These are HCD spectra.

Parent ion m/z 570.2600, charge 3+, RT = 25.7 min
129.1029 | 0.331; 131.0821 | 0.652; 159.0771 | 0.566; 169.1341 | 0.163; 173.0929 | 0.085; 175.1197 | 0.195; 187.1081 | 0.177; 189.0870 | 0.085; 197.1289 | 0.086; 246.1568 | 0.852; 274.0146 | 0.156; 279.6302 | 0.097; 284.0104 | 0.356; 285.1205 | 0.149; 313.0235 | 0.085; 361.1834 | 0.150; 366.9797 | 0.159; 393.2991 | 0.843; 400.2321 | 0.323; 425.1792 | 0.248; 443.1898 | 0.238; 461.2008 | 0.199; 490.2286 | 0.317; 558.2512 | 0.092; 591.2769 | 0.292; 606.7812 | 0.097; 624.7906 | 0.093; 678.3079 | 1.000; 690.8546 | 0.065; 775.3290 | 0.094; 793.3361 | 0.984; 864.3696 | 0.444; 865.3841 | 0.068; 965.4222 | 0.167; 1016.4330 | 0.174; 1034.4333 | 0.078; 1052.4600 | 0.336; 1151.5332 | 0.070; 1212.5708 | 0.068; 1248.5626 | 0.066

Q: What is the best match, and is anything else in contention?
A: SAGSSAPVSTAN[+0.9840]STEDAR (0.99)

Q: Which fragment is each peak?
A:
131.0821	a2+
159.0771	b2+
169.1341	PV-CO internal
173.0929	TA internal
175.1197	y1+
187.1081	VS internal
189.0870	ST internal
197.1289	PV internal
246.1568	y2+
285.1205	b4-H2O+
361.1834	y3+
443.1898	b6-H2O+
461.2008	b6+
490.2286	y4+
558.2512	b7+
591.2769	y5+
624.7906	y12++
678.3079	y6+
775.3290	y7-H2O+
793.3361	y7+
864.3696	y8+
965.4222	y9+
1034.4333	y10-H2O+
1052.4600	y10+
1151.5332	y11+
1248.5626	y12+

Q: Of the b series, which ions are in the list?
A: b2, b6 and b7.